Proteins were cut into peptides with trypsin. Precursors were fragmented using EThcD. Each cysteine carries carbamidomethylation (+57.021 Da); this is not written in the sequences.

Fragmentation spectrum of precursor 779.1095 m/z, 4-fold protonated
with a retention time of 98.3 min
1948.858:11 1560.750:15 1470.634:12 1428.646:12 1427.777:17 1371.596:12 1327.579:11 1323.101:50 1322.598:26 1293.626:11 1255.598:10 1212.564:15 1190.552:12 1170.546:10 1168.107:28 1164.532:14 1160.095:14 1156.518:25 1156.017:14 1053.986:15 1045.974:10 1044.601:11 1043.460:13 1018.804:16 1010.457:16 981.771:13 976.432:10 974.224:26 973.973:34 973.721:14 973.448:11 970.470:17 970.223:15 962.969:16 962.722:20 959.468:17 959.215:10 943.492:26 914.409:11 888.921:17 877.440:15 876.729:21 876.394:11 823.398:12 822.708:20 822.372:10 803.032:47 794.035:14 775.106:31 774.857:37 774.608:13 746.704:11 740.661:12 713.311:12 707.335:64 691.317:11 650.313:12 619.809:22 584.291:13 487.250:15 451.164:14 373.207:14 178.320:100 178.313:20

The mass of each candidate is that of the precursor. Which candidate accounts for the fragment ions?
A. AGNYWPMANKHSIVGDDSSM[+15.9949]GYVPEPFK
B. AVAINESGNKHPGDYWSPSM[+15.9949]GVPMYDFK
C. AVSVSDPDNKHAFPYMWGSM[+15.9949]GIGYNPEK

C
A count of matched b, y, c and z ions gives 3 for A, 4 for B and 22 for C.

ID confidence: firm, 99%
Interpreted peaks:
- y3, 373.21
- y4, 487.25
- y5, 650.31
- y6, 707.34
- y8, 877.44
- y25(2+), 1428.65
- y26(3+), 981.77
- z6, 691.32
- z23(2+), 1327.58
- z26(3+), 976.43
- b17(2+), 973.45
- b22(3+), 803.03
- b24(3+), 876.39
- b25(3+), 914.41
- c11(2+), 584.29
- c12(2+), 619.81
- c15(2+), 823.40
- c16(2+), 888.92
- c19(2+), 1053.99
- c21(2+), 1156.02
- c22(2+), 1212.56
- c24(2+), 1322.60
- z13+H, 1470.63
- z17+H, 1948.86
- precursor-H2O(4+), 774.61
- precursor-NH3(4+), 774.86
- precursor-NH3(4+) 13C, 775.11
- b24(3+) 13C, 876.73
- c21(2+) 13C, 1156.52
- c24(2+) 13C, 1323.10